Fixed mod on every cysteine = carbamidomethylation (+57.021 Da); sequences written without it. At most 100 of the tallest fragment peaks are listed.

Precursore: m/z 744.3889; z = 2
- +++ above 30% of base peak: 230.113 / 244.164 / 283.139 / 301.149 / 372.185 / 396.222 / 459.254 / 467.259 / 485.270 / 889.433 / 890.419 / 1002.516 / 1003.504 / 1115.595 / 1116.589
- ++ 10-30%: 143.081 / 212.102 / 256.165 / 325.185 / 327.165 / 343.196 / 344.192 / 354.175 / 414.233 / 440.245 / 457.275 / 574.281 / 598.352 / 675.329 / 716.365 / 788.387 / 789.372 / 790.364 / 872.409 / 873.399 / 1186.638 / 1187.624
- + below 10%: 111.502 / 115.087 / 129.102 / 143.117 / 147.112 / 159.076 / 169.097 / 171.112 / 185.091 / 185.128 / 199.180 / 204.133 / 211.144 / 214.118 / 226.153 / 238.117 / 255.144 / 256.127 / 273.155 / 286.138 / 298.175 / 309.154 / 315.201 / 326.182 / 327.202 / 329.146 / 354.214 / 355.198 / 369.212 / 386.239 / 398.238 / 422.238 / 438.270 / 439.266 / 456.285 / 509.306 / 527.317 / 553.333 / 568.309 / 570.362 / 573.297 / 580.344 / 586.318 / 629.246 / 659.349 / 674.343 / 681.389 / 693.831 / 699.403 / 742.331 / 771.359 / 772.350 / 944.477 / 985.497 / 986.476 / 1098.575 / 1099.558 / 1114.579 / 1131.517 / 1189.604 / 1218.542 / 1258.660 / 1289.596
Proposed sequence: AASAALITNTN[+0.9840]SQPK
Conf.: 95%
Competing matches: none close
Mods: deamidation on N11 | Molecular formula: C62H106N18O24 | Error: +0.3 ppm | Share of listed intensity explained: 64% | Precursor neutral mass: 1486.763 Da
Peaks accounted for:
| m/z | ion |
|---|---|
| 115.087 | a2 |
| 129.102 | y1-H2O |
| 143.081 | b2 |
| 147.112 | y1 |
| 159.076 | int AS |
| 185.128 | int AL |
| 212.102 | b3-H2O |
| 226.153 | y2-H2O |
| 230.113 | b3 |
| 244.164 | y2 |
| 256.165 | int AAL |
| 273.155 | a4 |
| 283.139 | b4-H2O |
| 301.149 | b4 |
| 343.196 | int SAAL |
| 344.192 | a5 |
| 354.175 | b5-H2O |
| 354.214 | y3-H2O |
| 355.198 | y3-NH3 |
| 372.185 | b5 |
| 457.275 | a6 |
| 459.254 | y4 |
| 467.259 | b6-H2O |
| 485.270 | b6 |
| 570.362 | a7 |
| 574.281 | y5 |
| 580.344 | b7-H2O |
| 598.352 | b7 |
| 675.329 | y6 |
| 681.389 | b8-H2O |
| 699.403 | b8 |
| 771.359 | y7-H2O |
| 772.350 | y7-NH3 |
| 789.372 | y7 |
| 872.409 | y8-H2O |
| 873.399 | y8-NH3 |
| 890.419 | y8 |
| 985.497 | y9-H2O |
| 986.476 | y9-NH3 |
| 1003.504 | y9 |
| 1098.575 | y10-H2O |
| 1099.558 | y10-NH3 |
| 1116.589 | y10 |
| 1187.624 | y11 |
| 1258.660 | y12 |

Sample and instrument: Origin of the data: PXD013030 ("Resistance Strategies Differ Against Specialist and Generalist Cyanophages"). Sample details: organism: Synechococcus; treatment: cyanophage infection. Digestion of the proteins employed trypsin. The instrument in this experiment was Q Exactive; ions were fragmented by HCD.